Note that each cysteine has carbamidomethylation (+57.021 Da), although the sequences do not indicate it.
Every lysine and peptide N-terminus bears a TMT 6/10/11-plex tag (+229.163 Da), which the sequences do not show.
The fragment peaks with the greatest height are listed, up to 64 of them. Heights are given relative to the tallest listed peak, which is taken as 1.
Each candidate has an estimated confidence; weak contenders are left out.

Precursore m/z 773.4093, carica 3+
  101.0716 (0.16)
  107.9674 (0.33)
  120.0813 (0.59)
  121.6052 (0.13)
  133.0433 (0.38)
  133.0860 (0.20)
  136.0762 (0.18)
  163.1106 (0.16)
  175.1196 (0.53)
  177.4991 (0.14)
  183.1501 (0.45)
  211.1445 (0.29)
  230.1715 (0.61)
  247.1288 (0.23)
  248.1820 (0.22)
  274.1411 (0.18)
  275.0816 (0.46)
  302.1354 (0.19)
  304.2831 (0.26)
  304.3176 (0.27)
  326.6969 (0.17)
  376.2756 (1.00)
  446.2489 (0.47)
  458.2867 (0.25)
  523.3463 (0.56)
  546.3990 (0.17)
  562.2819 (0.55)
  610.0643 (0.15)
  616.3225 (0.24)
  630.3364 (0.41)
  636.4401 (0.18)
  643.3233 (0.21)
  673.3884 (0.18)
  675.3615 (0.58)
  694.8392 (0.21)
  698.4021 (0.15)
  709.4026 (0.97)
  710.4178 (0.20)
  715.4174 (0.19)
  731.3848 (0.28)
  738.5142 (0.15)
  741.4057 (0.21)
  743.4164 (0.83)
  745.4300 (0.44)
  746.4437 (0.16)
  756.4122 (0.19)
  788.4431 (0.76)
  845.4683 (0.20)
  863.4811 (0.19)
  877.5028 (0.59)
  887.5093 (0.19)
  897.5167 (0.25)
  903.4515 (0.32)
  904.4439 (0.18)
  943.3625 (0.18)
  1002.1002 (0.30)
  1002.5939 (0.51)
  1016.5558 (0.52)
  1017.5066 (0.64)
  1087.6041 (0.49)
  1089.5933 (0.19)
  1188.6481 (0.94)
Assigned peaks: 133.0433 = imm. C(cam); 175.1196 = y1; 230.1715 = whole tag; 302.1354 = internal-TAE; 446.2489 = b2; 562.2819 = y4; 630.3364 = b4; 675.3615 = y5; 743.4164 = b5; 788.4431 = y6; 887.5093 = y7; 903.4515 = b6; 1016.5558 = y8; 1017.5066 = b7; 1087.6041 = y9; 1188.6481 = y10
What it could be:
  TDPSLCNITAEVLLNCLR	very high
Monoisotopic mass: 2317.1973 Da | Error: +3.8 ppm | Explained intensity: 39% | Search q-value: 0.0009 | From protein: HECT domain E3 ubiquitin protein ligase 4 (Hectd4, A0A8I5ZZM0) | Protein positions: 244-261 | Organism: Rattus norvegicus

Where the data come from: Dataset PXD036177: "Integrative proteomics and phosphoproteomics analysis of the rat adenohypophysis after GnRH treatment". The biological source of the sample is Rattus norvegicus. Recorded for this sample: material: adenohypophysis; multiplexed conditions: negative control and GnRH (gonadorelin) treated. The protease used was trypsin. Peptides were fragmented with HCD and the spectra were recorded on Q Exactive HF.